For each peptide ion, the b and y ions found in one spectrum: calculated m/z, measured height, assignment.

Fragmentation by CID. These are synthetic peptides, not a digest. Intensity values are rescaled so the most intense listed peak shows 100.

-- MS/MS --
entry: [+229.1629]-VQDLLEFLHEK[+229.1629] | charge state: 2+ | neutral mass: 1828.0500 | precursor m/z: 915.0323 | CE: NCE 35
572.3242;100 [b3]
376.2757;61 [y1]
1257.7405;36 [y8]
642.3773;35 [y3]
505.3183;26 [y2]
685.4082;25 [b4]
1187.6874;25 [b8]
1031.5723;23 [y6]
798.4922;22 [b5]
755.4613;21 [y4]
927.5349;21 [b6]
902.5297;20 [y5]
1074.6033;20 [b7]
686.8873;15 [y9²⁺]
1144.6564;15 [y7]
457.2972;13 [b2]
1453.7888;10 [b10]
329.2386;9 [b1]
1372.7673;9 [y9]
1500.8259;9 [y10]
1324.7462;8 [b9]
727.3981;5 [b10²⁺]
662.8768;3 [b9²⁺]
750.9166;3 [y10²⁺]
629.3738;2 [y8²⁺]

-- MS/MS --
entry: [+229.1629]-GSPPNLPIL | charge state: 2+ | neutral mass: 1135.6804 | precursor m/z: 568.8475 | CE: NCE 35
795.4562;100 [b6]
342.2387;64 [y3]
374.2237;5 [b2]
682.3721;5 [b5]
455.3228;4 [y4]
763.4713;4 [y7]

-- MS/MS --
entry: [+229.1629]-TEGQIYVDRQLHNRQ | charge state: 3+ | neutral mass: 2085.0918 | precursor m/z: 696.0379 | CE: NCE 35
476.2652;100 [y7²⁺]
1135.5833;44 [b8]
645.3405;34 [b4]
813.9266;32 [y13²⁺]
646.3458;29 [b9²⁺]
758.4246;29 [b5]
766.9172;26 [b11²⁺]
835.4466;24 [b12²⁺]
892.4681;19 [b13²⁺]
795.4220;15 [y6]
921.4879;15 [b6]
878.4479;13 [y14²⁺]
667.3634;11 [y5]
460.2605;10 [b2]
554.2794;10 [y4]
710.3751;10 [b10²⁺]
951.5231;6 [y7]
1020.5563;6 [b7]
417.2205;5 [y3]
331.2179;3 [b1]
517.2819;3 [b3]
583.3129;3 [y9²⁺]
664.8445;3 [y10²⁺]
721.3866;3 [y11²⁺]
303.1775;2 [y2]
398.2146;2 [y6²⁺]
533.7787;2 [y8²⁺]
785.4158;2 [y12²⁺]
970.5186;2 [b14²⁺]

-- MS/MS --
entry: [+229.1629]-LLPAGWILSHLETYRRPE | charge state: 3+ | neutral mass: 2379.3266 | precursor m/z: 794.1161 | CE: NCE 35
963.0051;100 [y16²⁺]
1019.5471;41 [y17²⁺]
456.3383;18 [b2]
343.2543;17 [b1]
867.5290;15 [b6]
681.4497;11 [b5]
980.6130;11 [b7]
780.4610;10 [b12²⁺]
715.9397;9 [b11²⁺]
821.4265;7 [y6]
1093.6971;7 [b8]
878.9601;6 [y14²⁺]
990.5671;6 [b15²⁺]
1180.7291;6 [b9]
411.2169;5 [y6²⁺]
659.3976;5 [b10²⁺]
700.8677;5 [y11²⁺]
914.4786;5 [y15²⁺]
600.8096;4 [y9²⁺]
624.4282;4 [b4]
644.3256;4 [y10²⁺]
401.2143;3 [y3]
720.3787;3 [y5]
850.4493;3 [y13²⁺]
757.4097;2 [y12²⁺]
950.4690;2 [y7]
1063.5531;2 [y8]
1068.6176;2 [b16²⁺]
245.1132;1 [y2]
532.2802;1 [y8²⁺]
553.3911;1 [b3]
1559.9147;1 [b12]

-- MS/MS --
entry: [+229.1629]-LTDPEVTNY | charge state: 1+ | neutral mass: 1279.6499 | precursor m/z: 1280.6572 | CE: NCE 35
559.3289;100 [b3]
884.4927;27 [b6]
785.4243;23 [b5]
1099.5833;23 [b8]
985.5403;12 [b7]
722.3356;6 [y6]
444.3019;4 [b2]

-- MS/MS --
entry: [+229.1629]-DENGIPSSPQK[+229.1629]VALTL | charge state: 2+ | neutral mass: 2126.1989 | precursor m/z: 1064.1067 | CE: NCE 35
758.3882;100 [b5]
1369.8252;85 [y11]
892.0118;77 [y15²⁺]
855.9750;53 [b12²⁺]
645.3041;50 [b4]
948.0356;46 [b14²⁺]
806.4408;22 [b11²⁺]
1098.7084;20 [y8]
998.5594;14 [b15²⁺]
588.2827;9 [b3]
474.2397;7 [b2]
1185.7405;7 [y9]
345.1971;6 [b1]
942.4730;6 [b7]
1029.5050;6 [b8]
873.5970;5 [y6]
1254.6163;4 [b10]
1272.7725;4 [y10]
1539.9308;4 [y13]
741.9583;3 [y12²⁺]
1653.9736;3 [y14]
1783.0162;3 [y15]
1001.6556;2 [y7]
1482.9093;2 [y12]

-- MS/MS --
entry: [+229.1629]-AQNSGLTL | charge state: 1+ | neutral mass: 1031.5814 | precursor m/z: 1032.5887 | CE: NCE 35
800.4464;100 [b6]
901.4941;84 [b7]
687.3623;47 [b5]
543.3088;22 [b3]
630.3409;22 [b4]
429.2659;15 [b2]
301.2073;3 [b1]
732.3887;2 [y7]

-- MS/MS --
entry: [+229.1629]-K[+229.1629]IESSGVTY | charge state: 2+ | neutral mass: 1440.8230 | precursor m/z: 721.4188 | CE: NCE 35
580.3580;100 [b7²⁺]
630.8818;72 [b8²⁺]
530.8238;56 [b6²⁺]
1159.7087;16 [b7]
502.3130;14 [b5²⁺]
458.7970;8 [b4²⁺]
587.4281;8 [b1]
283.1288;7 [y2]
829.5547;7 [b3]
1060.6403;7 [b6]
700.5121;4 [b2]
916.5868;4 [b4]
1003.6188;4 [b5]
613.2828;2 [y6]

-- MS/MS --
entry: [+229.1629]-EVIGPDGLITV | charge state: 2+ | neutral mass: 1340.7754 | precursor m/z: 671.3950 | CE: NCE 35
1123.6560;100 [b9]
1010.5720;84 [b8]
571.3653;48 [b3]
219.1339;32 [y2]
771.4247;32 [y8]
897.4879;28 [b7]
332.2180;16 [y3]
458.2812;16 [b2]
628.3867;16 [b4]
884.5088;12 [y9]
359.2128;4 [b1]
714.4033;4 [y7]
840.4664;4 [b6]
983.5771;4 [y10]

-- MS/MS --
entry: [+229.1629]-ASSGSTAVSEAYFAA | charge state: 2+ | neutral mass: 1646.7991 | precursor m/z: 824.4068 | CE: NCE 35
671.3035;100 [y6]
758.3356;31 [y7]
890.4781;31 [b8]
1260.5742;15 [y13]
1173.5422;13 [y12]
1340.6532;13 [b12]
1177.5898;10 [b11]
977.5101;8 [b9]
1106.5527;8 [b10]
475.2714;5 [b3]
308.1605;3 [y3]
471.2238;3 [y4]
542.2609;3 [y5]
619.3249;3 [b5]
720.3726;3 [b6]
1347.6063;3 [y14]

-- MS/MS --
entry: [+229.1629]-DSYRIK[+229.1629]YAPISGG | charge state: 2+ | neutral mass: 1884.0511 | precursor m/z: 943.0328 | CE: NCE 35
770.9379;100 [y12²⁺]
728.4216;33 [b8²⁺]
776.9481;23 [b9²⁺]
833.4901;20 [b10²⁺]
905.5168;20 [b12²⁺]
692.9031;10 [b7²⁺]
1455.8361;10 [b8]
611.3714;9 [b6²⁺]
877.0061;9 [b11²⁺]
864.4777;7 [b5]
430.2296;5 [y5]
1384.7990;5 [b7]
751.3936;4 [b4]
1134.6720;4 [y9]
1540.8685;4 [y12]
345.1971;3 [b1]
727.4219;3 [y11²⁺]
1021.5880;3 [y8]
1221.7356;3 [b6]
432.2292;1 [b2]
501.2667;1 [y6]
595.2925;1 [b3]
1453.8364;1 [y11]

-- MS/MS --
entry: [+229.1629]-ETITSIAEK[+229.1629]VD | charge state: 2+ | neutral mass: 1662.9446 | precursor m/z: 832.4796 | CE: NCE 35
765.9608;100 [b10²⁺]
716.4266;72 [b9²⁺]
1091.6146;26 [y8]
790.4508;23 [y5]
590.3711;15 [y3]
761.4243;15 [b5]
1074.5880;13 [b8]
990.5669;12 [y7]
460.2605;11 [b2]
573.3445;11 [b3]
674.3922;11 [b4]
719.4137;10 [y4]
945.5454;10 [b7]
1305.7463;10 [y10]
903.5349;9 [y6]
874.5083;8 [b6]
359.2128;7 [b1]
1204.6986;6 [y9]
546.3109;2 [y8²⁺]
602.8530;2 [y9²⁺]

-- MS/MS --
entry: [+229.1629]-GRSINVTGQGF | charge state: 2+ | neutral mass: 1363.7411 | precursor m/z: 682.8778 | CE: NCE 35
571.8276;100 [b9²⁺]
600.3383;74 [b10²⁺]
856.5202;19 [b6]
479.2876;17 [b7²⁺]
507.7983;16 [b8²⁺]
957.5679;13 [b7]
1014.5894;12 [b8]
757.4518;11 [b5]
379.2296;8 [b5²⁺]
428.7637;8 [b6²⁺]
509.2354;7 [y5]
643.4089;7 [b4]
608.3038;5 [y6]
443.2928;4 [b2]
1142.6479;4 [b9]
287.1917;3 [b1]
530.3248;3 [b3]
223.1077;2 [y2]
351.1663;2 [y3]
408.1878;2 [y4]
922.4629;2 [y9]
722.3468;1 [y7]
1078.5640;1 [y10]
1199.6694;1 [b10]

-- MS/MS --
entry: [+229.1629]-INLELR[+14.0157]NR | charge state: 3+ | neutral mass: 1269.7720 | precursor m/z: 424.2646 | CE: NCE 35
286.6850;100 [y4²⁺]
699.4238;31 [b4]
407.7483;26 [y6²⁺]
464.7698;12 [y7²⁺]
548.8375;11 [b7²⁺]
570.3813;10 [b3]
457.2972;6 [b2]
175.1190;5 [y1]
289.1619;5 [y2]
230.1430;4 [y3²⁺]
343.2543;4 [b1]
459.2786;4 [y3]
491.8160;3 [b6²⁺]
572.3627;3 [y4]
701.4053;3 [y5]
812.5079;1 [b5]